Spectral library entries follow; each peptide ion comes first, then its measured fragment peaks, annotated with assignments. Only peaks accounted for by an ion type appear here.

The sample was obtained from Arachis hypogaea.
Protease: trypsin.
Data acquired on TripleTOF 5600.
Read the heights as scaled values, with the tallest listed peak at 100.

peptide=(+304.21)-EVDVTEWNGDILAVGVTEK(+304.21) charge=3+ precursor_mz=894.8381
159.092:42 immonium W
434.252:28 b1
580.372:25 y2
648.355:21 b3
681.418:30 y3
747.415:32 b4
780.476:25 y4
837.492:100 y5
848.472:25 b5
936.558:35 y6
977.521:53 b6
1007.597:25 y7
1163.590:66 b7
Chance of being right: 99%

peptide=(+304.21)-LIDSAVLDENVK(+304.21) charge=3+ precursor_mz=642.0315
305.208:24 tag ion
418.291:65 b1
451.308:73 y1
531.375:26 b2
550.385:17 y2
646.411:38 b3
664.417:17 y3
715.439:17 b4-H2O
733.430:35 b4
786.463:31 b5-H2O
804.479:100 b5
903.557:16 b6
Chance of being right: 99%

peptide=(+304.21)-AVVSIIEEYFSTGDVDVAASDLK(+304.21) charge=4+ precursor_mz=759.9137
136.077:80 immonium Y
187.108:28 internal-VS
215.105:24 internal-DV
243.135:28 internal-IE
274.105:26 internal-TGD
376.249:100 b1
451.324:90 y1
475.322:98 b2
564.403:65 y2
574.388:77 b3
643.411:36 b4-H2O
661.420:90 b4
679.424:43 y3
756.488:29 b5-H2O
766.454:55 y4
774.516:59 b5
887.580:70 b6
908.536:50 y6
1145.653:61 b8
Chance of being right: 99%

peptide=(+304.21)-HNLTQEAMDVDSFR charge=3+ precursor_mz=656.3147
110.073:30 immonium H
175.120:47 y1
305.212:34 tag ion
409.214:30 y3
442.274:26 b1
556.311:100 b2
738.349:23 y6
869.372:19 y7
1069.465:20 y9
1197.510:25 y10
Chance of being right: 99%